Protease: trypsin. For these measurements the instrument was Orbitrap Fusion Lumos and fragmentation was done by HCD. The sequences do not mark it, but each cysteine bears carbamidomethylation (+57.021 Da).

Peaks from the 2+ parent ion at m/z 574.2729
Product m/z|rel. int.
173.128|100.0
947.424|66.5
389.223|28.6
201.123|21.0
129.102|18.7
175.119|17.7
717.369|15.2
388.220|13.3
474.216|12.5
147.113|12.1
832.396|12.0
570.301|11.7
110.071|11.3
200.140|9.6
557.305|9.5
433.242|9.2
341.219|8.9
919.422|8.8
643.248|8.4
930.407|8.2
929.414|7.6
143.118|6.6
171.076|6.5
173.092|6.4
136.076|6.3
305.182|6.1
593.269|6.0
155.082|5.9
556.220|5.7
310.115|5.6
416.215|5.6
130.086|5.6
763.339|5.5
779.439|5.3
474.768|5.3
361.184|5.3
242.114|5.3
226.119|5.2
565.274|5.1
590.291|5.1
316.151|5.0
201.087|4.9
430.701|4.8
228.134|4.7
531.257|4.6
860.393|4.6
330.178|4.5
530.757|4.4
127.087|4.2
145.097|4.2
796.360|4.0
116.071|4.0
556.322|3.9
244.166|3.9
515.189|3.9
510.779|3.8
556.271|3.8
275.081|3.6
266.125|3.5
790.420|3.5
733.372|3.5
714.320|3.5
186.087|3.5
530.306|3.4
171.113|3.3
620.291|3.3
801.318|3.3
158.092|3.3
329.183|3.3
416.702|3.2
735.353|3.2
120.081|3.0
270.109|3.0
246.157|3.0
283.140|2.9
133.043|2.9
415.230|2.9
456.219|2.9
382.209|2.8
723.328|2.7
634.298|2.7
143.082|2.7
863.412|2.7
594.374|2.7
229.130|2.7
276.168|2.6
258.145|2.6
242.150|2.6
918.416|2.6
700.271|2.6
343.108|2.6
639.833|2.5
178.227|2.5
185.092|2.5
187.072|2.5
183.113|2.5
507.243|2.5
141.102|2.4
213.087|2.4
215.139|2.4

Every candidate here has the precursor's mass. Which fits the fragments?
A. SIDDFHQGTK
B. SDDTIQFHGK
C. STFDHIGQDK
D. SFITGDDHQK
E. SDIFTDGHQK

Candidate A.

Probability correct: 99%
Fragment annotation: 110.071 = H immonium | 120.081 = F immonium | 129.102 = y1-H2O | 130.086 = y1-NH3 | 147.113 = y1 | 158.092 = QG-CO internal | 173.128 = a2 | 183.113 = b2-H2O | 186.087 = QG internal | 201.123 = b2 | 266.125 = HQ internal | 305.182 = y3 | 316.151 = b3 | 415.230 = y4-H2O | 416.215 = y4-NH3 | 416.702 = y7^2 | 433.242 = y4 | 474.216 = y8^2 | 515.189 = DDFH internal | 530.757 = y9^2 | 531.257 = y9^2 M+1 | 565.274 = precursor-H2O^2 | 570.301 = y5 | 717.369 = y6 | 832.396 = y7 | 929.414 = y8-H2O | 947.424 = y8